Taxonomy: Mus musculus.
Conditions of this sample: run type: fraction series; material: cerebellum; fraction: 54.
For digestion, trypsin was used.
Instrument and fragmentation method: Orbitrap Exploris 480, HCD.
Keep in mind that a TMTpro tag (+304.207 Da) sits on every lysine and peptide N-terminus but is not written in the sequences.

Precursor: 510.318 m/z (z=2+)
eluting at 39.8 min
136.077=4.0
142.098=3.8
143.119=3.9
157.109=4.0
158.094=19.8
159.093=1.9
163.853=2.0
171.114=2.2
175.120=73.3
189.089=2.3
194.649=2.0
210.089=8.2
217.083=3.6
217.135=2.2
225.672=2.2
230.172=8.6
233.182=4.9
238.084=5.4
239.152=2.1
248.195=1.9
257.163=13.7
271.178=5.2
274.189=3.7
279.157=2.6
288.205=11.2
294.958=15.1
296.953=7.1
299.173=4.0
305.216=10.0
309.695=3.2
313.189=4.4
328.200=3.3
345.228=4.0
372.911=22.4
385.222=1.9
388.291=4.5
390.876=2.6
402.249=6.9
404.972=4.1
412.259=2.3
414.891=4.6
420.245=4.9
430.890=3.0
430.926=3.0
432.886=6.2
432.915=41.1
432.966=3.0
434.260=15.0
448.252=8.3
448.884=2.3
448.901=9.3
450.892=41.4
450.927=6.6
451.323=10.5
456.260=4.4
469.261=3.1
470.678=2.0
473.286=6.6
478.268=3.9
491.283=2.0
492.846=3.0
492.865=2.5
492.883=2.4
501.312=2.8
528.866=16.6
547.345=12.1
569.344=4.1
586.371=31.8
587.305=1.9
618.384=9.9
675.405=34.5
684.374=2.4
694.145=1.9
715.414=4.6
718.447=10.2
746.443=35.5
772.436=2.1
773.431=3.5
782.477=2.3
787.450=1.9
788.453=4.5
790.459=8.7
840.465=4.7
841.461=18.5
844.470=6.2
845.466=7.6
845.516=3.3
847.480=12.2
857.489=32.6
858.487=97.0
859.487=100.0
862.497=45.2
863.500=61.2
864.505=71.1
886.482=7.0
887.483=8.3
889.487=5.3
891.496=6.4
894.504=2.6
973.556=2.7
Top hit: ELAGAVR [0.99]
Mods: only the fixed ones; Elemental formula: C38[13C]7H79N11[15N]2O13; Share of listed intensity explained: 27%; Protein match: NAD-dependent protein deacetylase sirtuin-7 (Sirt7, Q8BKJ9); Residues: 92-98; Order not fixed by the main ion series: none
Interpreted peaks: 157.109 y1-H2O | 158.094 y1-NH3 | 175.120 y1 | 257.163 y2-NH3 | 274.189 y2 | 299.173 internal-AGAV | 305.216 cleaved tag | 313.189 internal-LAGA | 328.200 y3-NH3 | 345.228 y3 | 385.222 y4-NH3 | 402.249 y4 | 434.260 b1 | 456.260 y5-NH3 | 473.286 y5 | 501.312 p-H2O^2 | 547.345 b2 | 569.344 y6-NH3 | 586.371 y6 | 618.384 b3 | 675.405 b4 | 718.447 a5 | 746.443 b5 | 845.516 b6